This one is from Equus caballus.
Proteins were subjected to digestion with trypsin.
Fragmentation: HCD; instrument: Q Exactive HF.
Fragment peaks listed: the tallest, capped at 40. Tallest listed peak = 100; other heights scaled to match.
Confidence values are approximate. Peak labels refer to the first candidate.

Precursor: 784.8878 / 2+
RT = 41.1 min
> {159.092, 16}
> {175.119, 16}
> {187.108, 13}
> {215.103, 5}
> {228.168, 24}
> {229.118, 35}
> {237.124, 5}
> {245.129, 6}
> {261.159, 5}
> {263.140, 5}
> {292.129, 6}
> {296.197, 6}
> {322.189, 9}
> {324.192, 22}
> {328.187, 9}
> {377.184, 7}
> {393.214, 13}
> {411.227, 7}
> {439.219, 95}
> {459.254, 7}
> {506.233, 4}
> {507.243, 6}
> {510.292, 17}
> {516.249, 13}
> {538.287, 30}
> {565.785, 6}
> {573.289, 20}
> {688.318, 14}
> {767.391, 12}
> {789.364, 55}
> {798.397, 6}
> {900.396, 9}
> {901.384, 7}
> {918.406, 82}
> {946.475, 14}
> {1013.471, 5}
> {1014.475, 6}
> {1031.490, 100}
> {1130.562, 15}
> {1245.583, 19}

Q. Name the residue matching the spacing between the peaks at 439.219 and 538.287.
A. They sit 99.068 apart, and that matches valine (V) (residue mass 99.068).

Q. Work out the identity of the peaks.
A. 175.119 is y1, 187.108 is int(DV-CO), 215.103 is int(DV), 229.118 is int(ID), 296.197 is a3, 322.189 is y2, 324.192 is b3, 328.187 is int(VID), 439.219 is b4, 507.243 is y8-H2O++, 510.292 is a5, 516.249 is y8++, 538.287 is b5, 565.785 is y9++, 573.289 is y4, 688.318 is y5, 789.364 is y6, 900.396 is y7-H2O, 901.384 is y7-NH3, 918.406 is y7, 1013.471 is y8-H2O, 1014.475 is y8-H2O isotope, 1031.490 is y8, 1130.562 is y9, 1245.583 is y10

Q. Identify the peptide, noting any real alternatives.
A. [Gln->pyro-Glu]-QVIDVLETDNHFR, probability 99%

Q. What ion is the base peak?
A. You are looking at y8 at m/z 1031.490, which corresponds to the last 8 residues (LETDNHFR), charge 1+.

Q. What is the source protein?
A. Nucleobindin 2 (NUCB2, A0A9L0TMZ6), residues 60 to 72 (other genes whose proteins hold it: 1).

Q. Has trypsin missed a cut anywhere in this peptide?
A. Missed cleavages: none.

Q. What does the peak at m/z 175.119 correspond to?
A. At m/z 175.119: y1, corresponding to the last residue (R), charge 1+.